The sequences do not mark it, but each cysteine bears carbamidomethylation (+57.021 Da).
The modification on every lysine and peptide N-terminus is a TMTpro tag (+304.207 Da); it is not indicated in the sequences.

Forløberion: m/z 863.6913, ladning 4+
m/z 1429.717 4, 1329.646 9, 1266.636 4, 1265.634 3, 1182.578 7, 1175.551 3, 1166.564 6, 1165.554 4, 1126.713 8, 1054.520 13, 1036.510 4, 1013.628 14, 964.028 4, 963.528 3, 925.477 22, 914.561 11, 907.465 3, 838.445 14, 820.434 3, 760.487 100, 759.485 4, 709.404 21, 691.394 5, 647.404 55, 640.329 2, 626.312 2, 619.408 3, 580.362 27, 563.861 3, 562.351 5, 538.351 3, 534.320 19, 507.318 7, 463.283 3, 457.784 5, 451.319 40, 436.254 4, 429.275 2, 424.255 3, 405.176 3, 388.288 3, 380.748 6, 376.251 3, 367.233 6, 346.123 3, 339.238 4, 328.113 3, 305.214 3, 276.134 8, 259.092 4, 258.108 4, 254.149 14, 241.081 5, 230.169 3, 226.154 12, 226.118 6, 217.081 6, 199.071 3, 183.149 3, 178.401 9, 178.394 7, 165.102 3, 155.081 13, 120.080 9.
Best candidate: ASAILPGVLGSETLS[Phospho]NEVFQESEEEK
Estimated confidence: 60%
Alternatives: ASAILPGVLGSET[Phospho]LSNEVFQESEEEK - 30%; ASAILPGVLGS[Phospho]ETLSNEVFQESEEEK - 10%
Interpreted peaks (best match): 451.319 -> y1, 580.362 -> y2, 709.404 -> y3, 838.445 -> y4, 925.477 -> y5, 1054.520 -> y6, 1182.578 -> y7, 1329.646 -> y8, 376.251 -> b1, 463.283 -> b2, 534.320 -> b3, 647.404 -> b4, 760.487 -> b5, 914.561 -> b7, 1013.628 -> b8, 1126.713 -> b9, 562.351 -> y2-H2O, 691.394 -> y3-H2O, 820.434 -> y4-H2O, 907.465 -> y5-H2O, 1036.510 -> y6-H2O, 1165.554 -> y7-NH3, 619.408 -> a4, 155.081 -> internal-PG, 199.071 -> internal-SE-H2O, 217.081 -> internal-SE, 241.081 -> internal-EE-H2O, 254.149 -> internal-PGV, 258.108 -> internal-QE, 259.092 -> internal-EE, 276.134 -> internal-FQ, 328.113 -> internal-ESE-H2O, 346.123 -> internal-ESE, 367.233 -> internal-LPGV, 405.176 -> internal-FQE, 424.255 -> internal-PGVLG, 120.080 -> F immonium, 305.214 -> tag ion

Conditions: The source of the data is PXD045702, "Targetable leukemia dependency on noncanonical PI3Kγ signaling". The sample comes from Homo sapiens. The digesting enzyme was trypsin. Peptides were fragmented with HCD and the spectra were recorded on Orbitrap Fusion Lumos.